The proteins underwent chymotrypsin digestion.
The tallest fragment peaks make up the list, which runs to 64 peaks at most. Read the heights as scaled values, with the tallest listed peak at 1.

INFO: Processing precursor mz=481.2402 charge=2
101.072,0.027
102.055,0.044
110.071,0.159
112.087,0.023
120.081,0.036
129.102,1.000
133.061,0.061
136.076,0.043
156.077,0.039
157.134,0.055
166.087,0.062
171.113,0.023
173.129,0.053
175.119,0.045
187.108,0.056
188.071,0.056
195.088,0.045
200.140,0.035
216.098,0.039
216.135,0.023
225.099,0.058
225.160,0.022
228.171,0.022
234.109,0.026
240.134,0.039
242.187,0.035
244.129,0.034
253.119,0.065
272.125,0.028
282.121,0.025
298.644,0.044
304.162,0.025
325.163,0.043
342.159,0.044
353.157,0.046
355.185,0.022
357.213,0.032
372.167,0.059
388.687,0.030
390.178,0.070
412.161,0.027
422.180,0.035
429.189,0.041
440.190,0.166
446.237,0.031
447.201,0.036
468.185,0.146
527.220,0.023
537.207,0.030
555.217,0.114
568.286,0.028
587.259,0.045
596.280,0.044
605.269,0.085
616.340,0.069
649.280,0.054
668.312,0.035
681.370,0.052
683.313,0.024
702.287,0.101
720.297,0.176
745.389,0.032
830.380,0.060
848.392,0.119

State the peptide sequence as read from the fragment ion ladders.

At charge 2+, a precursor m/z of 481.2402 gives a neutral mass of 960.466 Da.

In the y series, reading runs from the C-terminus and begins at water plus a proton (19.018):
y1 166.087: +147.069 = F
y2 253.119: +87.032 = S
y3 390.178: +137.059 = H
y4 447.201: +57.023 = G
y6 605.269: +158.068 = possibly A + S, or G + T (order not shown)
y7 720.297: +115.028 = D
y8 848.392: +128.095 = K
Subtract the last y ion from the whole peptide (MH+): 113.08 = L/I

b ladder, read from the N-terminal end, beginning with a proton (1.007):
b2 242.187: +241.180 = possibly K + L/I (order not shown)
b3 357.213: +115.026 = D

What the steps support is LKD[158.068 Da]GHSF; they leave the rest open. Mass does not tell L from I, so L stands for either.

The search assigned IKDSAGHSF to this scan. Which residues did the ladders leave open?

158.068: SA, 158.069 by calculation
Peptide mass: 960.466 Da (calculated).

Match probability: 99%
Fragment matches:
* 720.297 = y7
* 110.071 = immonium H
* 848.392 = y8
* 702.287 = y7-H2O
* 605.269 = y6
* 390.178 = y3
* 253.119 = y2
* 166.087 = y1
* 830.380 = y8-H2O
* 372.167 = y3-H2O
* 353.157 = internal SAGH
* 587.259 = y6-H2O
* 429.189 = y4-H2O
* 216.098 = internal SAG
* 120.081 = immonium F
* 447.201 = y4
* 242.187 = b2
* 357.213 = b3
* 282.121 = internal GHS
* 225.160 = b2-NH3
* 355.185 = b7^2